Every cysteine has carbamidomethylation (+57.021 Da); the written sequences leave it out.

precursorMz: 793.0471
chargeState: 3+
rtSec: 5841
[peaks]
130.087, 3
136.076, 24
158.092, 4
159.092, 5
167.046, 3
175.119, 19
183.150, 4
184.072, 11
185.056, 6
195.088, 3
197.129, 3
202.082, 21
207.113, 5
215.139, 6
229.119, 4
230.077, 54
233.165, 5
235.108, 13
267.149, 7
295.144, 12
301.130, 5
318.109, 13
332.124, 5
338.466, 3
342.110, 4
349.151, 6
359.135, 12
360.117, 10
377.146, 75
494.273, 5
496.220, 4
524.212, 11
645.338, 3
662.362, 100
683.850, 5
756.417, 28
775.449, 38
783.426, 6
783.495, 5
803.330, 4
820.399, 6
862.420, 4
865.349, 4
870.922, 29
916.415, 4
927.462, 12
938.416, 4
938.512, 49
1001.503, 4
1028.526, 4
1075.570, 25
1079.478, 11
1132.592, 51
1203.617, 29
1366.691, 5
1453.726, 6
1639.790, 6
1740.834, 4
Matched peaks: [(175.119, "y1 +R"), (494.273, "y4 +FAT"), (662.362, "y6 +PA"), (775.449, "y7 +I"), (938.512, "y8 +Y"), (1075.570, "y9 +H"), (1132.592, "y10 +G"), (1366.691, "y12 +YA"), (683.850, "y12²⁺"), (1453.726, "y13 +S"), (1639.790, "y15 +GE"), (820.399, "y15²⁺"), (1740.834, "y16 +T"), (870.922, "y16²⁺"), (927.462, "y17²⁺ +I"), (230.077, "b2 +ND"), (377.146, "b3 +F"), (524.212, "b4 +F"), (158.092, "y1-NH3"), (645.338, "y6-NH3"), (359.135, "b3-H2O"), (360.117, "b3-NH3"), (202.082, "a2"), (349.151, "a3"), (496.220, "a4"), (195.088, "int GH"), (197.129, "int IT-H2O"), (207.113, "int YA-CO"), (215.139, "int IT"), (235.108, "int YA"), (267.149, "int FF-CO"), (295.144, "int FF"), (301.130, "int HY"), (136.076, "immonium Y")]
Candidates: {"NDFFITGESYAGHYIPAFATR": "confident"}
Chemical formula: C111H153N27O32 | Calculated mass: 2376.1175 Da | Explained intensity: 79% | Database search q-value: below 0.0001 | Source protein: Carboxypeptidase (KK1_029348, A0A151S285) | Observed mass: 2376.119 Da | Order taken from the database: N1-D2, G7-E8, Y10-A11, P16-A17, F18-T20

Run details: The origin of the sample is Cajanus cajan. Sample conditions: material: leaf. Proteins were subjected to digestion with trypsin. Recorded on Q Exactive HF.